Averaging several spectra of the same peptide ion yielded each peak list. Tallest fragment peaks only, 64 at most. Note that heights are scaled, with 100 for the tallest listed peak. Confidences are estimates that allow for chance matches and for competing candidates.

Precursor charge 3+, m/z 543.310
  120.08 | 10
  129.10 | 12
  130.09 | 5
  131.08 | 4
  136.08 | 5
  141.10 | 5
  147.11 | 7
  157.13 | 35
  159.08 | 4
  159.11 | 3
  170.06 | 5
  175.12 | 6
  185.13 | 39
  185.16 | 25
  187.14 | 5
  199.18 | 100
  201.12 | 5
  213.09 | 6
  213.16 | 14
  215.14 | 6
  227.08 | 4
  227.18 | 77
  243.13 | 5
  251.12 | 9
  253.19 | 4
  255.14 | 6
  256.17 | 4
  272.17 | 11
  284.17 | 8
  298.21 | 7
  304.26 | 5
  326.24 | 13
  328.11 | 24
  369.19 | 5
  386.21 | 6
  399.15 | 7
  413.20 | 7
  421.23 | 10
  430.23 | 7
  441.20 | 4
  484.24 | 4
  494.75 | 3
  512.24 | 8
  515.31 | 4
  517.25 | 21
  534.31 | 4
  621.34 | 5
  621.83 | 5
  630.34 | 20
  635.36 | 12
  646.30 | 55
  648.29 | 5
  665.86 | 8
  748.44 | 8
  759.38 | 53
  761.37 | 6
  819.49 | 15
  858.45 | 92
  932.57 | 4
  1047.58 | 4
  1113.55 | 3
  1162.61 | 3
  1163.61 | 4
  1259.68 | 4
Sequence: IAIAPDDIAITLHHK - toss-up, 45%; else [+14.0157]-VAIAPDDIAITLHHK - toss-up, 45%
Explained peaks, taking the likeliest candidate:
  120.08 | 10 [unassigned]
  129.10 | 12 [y1-H2O]
  130.09 | 5 [y1-NH3]
  131.08 | 4 [unassigned]
  136.08 | 5 [unassigned]
  141.10 | 5 [unassigned]
  147.11 | 7 [y1]
  157.13 | 35 [a2]
  159.08 | 4 [unassigned]
  159.11 | 3 [unassigned]
  170.06 | 5 [unassigned]
  175.12 | 6 [unassigned]
  185.13 | 39 [b2]
  185.16 | 25 [unassigned]
  187.14 | 5 [unassigned]
  199.18 | 100 [unassigned]
  201.12 | 5 [unassigned]
  213.09 | 6 [unassigned]
  213.16 | 14 [unassigned]
  215.14 | 6 [unassigned]
  227.08 | 4 [unassigned]
  227.18 | 77 [unassigned]
  243.13 | 5 [unassigned]
  251.12 | 9 [unassigned]
  253.19 | 4 [unassigned]
  255.14 | 6 [unassigned]
  256.17 | 4 [internal AIA]
  272.17 | 11 [unassigned]
  284.17 | 8 [y2]
  298.21 | 7 [b3]
  304.26 | 5 [unassigned]
  326.24 | 13 [unassigned]
  328.11 | 24 [internal PDD]
  369.19 | 5 [unassigned]
  386.21 | 6 [unassigned]
  399.15 | 7 [internal APDD]
  413.20 | 7 [unassigned]
  421.23 | 10 [y3]
  430.23 | 7 [unassigned]
  441.20 | 4 [internal PDDI]
  484.24 | 4 [unassigned]
  494.75 | 3 [unassigned]
  512.24 | 8 [internal PDDIA]
  515.31 | 4 [y9-H2O 2+]
  517.25 | 21 [unassigned]
  534.31 | 4 [y4]
  621.34 | 5 [y11-H2O 2+]
  621.83 | 5 [y11-NH3 2+]
  630.34 | 20 [y11 2+]
  635.36 | 12 [y5]
  646.30 | 55 [unassigned]
  648.29 | 5 [unassigned]
  665.86 | 8 [y12 2+]
  748.44 | 8 [y6]
  759.38 | 53 [unassigned]
  761.37 | 6 [unassigned]
  819.49 | 15 [y7]
  858.45 | 92 [unassigned]
  932.57 | 4 [y8]
  1047.58 | 4 [y9]
  1113.55 | 3 [unassigned]
  1162.61 | 3 [y10]
  1163.61 | 4 [y10 isotope]
  1259.68 | 4 [y11]

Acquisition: The sample was taken from Escherichia coli. Acquired with HCD fragmentation.